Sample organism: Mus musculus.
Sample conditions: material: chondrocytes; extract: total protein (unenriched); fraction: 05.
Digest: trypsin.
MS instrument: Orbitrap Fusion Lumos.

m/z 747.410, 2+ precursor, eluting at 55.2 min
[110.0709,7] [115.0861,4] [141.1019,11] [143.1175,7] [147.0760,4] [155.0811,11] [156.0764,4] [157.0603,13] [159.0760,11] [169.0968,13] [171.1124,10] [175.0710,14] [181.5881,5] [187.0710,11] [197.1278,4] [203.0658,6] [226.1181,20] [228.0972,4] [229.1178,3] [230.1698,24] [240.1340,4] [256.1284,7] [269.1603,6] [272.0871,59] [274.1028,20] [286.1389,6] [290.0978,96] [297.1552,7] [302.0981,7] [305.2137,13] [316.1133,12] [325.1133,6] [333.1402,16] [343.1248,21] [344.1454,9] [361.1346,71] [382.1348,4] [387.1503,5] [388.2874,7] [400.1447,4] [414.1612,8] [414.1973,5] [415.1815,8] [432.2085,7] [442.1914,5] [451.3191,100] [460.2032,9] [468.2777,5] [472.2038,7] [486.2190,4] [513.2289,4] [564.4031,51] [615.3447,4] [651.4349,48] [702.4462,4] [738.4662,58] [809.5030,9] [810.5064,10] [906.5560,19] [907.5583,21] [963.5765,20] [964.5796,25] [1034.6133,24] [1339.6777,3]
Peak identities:
- 141.1019: internal PA-CO
- 143.1175: internal AV-CO
- 147.0760: a_2
- 155.0811: internal GP
- 157.0603: b_2-H2O
- 159.0760: internal AS
- 169.0968: internal PA
- 171.1124: internal AV
- 175.0710: b_2
- 187.0710: internal DA
- 203.0658: internal SD
- 226.1181: internal AGP
- 256.1284: internal PAS
- 272.0871: b_3-H2O
- 274.1028: internal SDA
- 286.1389: internal DAV
- 290.0978: b_3
- 297.1552: internal AGPA
- 305.2137: cleaved tag
- 333.1402: a_4
- 343.1248: b_4-H2O
- 361.1346: b_4
- 432.2085: a_5
- 442.1914: b_5-H2O
- 451.3191: y_1
- 460.2032: b_5
- 513.2289: b_6-H2O
- 564.4031: y_2
- 651.4349: y_3
- 738.4662: y_4
- 809.5030: y_5
- 906.5560: y_6
- 907.5583: y_6 isotope
- 963.5765: y_7
- 1034.6133: y_8
Candidate: SSDAVAGPASSLK[TMTpro]
Confidence: 0.99
Mods: a TMTpro tag on K13; Calculated mass: 1492.8058 Da; Share of listed intensity explained: 80%; Species: Mus musculus; Order taken from the database: none